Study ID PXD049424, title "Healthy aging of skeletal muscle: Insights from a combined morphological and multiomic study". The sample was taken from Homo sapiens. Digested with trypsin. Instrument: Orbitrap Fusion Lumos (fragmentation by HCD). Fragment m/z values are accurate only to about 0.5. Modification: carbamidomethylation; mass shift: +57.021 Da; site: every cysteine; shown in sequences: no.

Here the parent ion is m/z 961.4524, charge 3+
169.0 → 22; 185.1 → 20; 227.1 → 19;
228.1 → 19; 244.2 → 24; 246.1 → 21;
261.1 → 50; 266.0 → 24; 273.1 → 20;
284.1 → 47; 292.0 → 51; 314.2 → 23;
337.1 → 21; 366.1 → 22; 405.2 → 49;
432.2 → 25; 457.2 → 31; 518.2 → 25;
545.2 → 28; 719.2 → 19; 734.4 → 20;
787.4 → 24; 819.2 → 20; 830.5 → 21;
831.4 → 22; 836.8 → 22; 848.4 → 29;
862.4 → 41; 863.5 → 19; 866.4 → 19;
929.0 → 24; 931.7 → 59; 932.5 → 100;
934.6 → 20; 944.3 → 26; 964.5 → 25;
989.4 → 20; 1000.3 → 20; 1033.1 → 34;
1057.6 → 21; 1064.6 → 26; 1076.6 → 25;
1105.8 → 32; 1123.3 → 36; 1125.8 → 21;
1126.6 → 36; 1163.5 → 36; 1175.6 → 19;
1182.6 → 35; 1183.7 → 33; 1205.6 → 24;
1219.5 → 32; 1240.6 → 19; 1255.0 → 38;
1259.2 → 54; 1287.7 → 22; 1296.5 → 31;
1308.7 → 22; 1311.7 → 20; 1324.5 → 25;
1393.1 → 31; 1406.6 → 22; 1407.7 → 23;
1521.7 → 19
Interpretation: MCLLNWSDPEDDGGSEITGFIIERK (prob. 0.99)
Chemical formula: C124H192N32O43S2
Calculated monoisotopic mass: 2881.3262 Da
Precursor error: +3.2 ppm
Explained intensity: 32%
Cleavages seen: 15 of 24
Organism: Homo sapiens
Measured neutral mass: 2881.335 Da
Residues whose order the peaks leave open: M1-C2, P9-E10, G13-S15, I17-T18, G19-I21, E23-K25
Assignments:
- y4(2+), 273.1
- b2, 292.0
- b3, 405.2
- y3, 432.2
- b4, 518.2
- y4, 545.2
- y15(2+), 819.2
- b15-H2O(2+), 830.5
- y7, 862.4
- y7 isotope, 863.5
- y17(2+), 931.7
- y18(2+), 989.4
- y19(2+), 1033.1
- y9, 1076.6
- y20(2+), 1125.8
- y10, 1205.6
- y23(2+), 1296.5
- y13, 1406.6
- y13 isotope, 1407.7
- y14, 1521.7